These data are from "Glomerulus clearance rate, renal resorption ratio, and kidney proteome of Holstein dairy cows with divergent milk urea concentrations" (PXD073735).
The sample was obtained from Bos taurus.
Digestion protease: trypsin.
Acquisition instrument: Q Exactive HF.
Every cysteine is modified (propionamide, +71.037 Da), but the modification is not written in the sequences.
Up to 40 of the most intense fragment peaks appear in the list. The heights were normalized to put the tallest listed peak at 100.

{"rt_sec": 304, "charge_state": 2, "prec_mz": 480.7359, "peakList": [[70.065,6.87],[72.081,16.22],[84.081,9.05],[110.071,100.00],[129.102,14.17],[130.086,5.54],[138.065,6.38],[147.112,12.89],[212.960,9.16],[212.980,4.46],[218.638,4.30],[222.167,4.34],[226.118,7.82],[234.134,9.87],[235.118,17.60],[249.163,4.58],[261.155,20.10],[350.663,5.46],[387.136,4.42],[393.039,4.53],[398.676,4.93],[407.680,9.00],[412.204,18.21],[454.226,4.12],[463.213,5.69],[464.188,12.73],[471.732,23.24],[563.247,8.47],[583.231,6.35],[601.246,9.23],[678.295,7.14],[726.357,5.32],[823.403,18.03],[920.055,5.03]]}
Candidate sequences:
* HPNDHVNK (prob. 0.99)
Molecular formula: C40H61N15O13
Theoretical neutral mass: 959.4573 Da
Error: -0.1 ppm
Matched intensity: 78%
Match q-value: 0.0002
From protein: Fumarate hydratase, mitochondrial (FH, Q148D3)
Neutral mass: 959.457 Da
Residues whose order the peaks leave open: N3-D4
Fragment matches: imm(H) (110.07) | p-H2O++ (471.73) | y2 (261.16) | y7++ (412.20) | y7 (823.40) | b2 (235.12) | imm(V) (72.08) | y1-H2O (129.10) | y1 (147.11) | b4 (464.19) | b5 (601.25) | imm(K-NH3) (84.08) | b7++ (407.68) | imm(P) (70.07) | b5-H2O (583.23) | y1-NH3 (130.09) | b6++ (350.66) | y6 (726.36) | b7-H2O++ (398.68)